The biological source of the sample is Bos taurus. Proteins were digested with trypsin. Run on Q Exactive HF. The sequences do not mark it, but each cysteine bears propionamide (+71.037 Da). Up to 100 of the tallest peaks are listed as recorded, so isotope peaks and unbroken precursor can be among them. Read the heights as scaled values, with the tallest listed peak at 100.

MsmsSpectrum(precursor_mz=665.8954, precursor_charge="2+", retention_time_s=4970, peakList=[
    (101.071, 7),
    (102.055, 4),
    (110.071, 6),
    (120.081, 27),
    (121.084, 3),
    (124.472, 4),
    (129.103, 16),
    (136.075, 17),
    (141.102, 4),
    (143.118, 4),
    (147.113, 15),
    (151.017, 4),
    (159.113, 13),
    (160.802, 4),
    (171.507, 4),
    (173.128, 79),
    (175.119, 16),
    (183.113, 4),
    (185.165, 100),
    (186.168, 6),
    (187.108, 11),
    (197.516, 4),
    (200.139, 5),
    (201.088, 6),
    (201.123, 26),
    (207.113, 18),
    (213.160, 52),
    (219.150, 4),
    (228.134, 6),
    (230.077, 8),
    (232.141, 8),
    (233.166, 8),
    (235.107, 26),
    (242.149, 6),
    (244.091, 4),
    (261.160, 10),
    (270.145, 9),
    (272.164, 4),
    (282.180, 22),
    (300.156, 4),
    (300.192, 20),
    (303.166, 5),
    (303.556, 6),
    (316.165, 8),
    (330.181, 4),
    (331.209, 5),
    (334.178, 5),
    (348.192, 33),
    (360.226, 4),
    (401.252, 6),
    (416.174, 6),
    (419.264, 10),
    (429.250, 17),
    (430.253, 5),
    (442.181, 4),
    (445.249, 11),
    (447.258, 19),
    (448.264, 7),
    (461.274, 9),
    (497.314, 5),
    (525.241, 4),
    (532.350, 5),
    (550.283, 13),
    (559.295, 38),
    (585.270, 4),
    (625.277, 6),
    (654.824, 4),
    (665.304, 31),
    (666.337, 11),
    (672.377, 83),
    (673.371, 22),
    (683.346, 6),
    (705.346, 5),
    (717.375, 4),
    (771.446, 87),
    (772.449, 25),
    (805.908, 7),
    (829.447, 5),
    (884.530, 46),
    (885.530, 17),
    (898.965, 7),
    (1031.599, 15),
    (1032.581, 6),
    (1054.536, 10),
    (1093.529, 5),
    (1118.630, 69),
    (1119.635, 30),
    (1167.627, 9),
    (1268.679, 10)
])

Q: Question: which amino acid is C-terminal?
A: Arginine [R].

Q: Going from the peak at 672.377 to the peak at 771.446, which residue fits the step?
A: Measured gap 99.069 versus residue mass 99.068: a match to valine (V).

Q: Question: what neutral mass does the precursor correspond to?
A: Neutral mass: 1329.776 Da; formula: (m/z − 1.00728) × 2.

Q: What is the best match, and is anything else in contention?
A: LVSFLVINNVGR (secure)

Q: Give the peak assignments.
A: imm F (120.081), imm F M+1 (121.084), VS-CO internal (159.113), y(1) (175.119), a(2) (185.165), a(2) M+1 (186.168), VS internal (187.108), IN-CO internal (200.139), SF-CO internal (207.113), b(2) (213.160), IN internal (228.134), y(2) (232.141), FL-CO internal (233.166), SF internal (235.107), FL internal (261.160), b(3)-H2O (282.180), b(3) (300.192), VSF-H2O internal (316.165), SFL-H2O internal (330.181), y(3) (331.209), VSF internal (334.178), SFL internal (348.192), FLV internal (360.226), a(4) (419.264), b(4)-H2O (429.250), b(4)-H2O M+1 (430.253), y(4) (445.249), b(4) (447.258), b(4) M+1 (448.264), y(5) (559.295), y(6) (672.377), y(7) (771.446), y(7) M+1 (772.449), y(8) (884.530), y(8) M+1 (885.530), y(9) (1031.599), y(10) (1118.630), y(10) M+1 (1119.635)

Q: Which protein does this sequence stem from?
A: Solute carrier family 22 member 6 (SLC22A6, Q864Z3), residues 383 to 394.

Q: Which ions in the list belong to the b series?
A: b2, b3 and b4.

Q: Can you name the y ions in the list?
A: y1, y2, y3, y4, y5, y6, y7, y8, y9 and y10.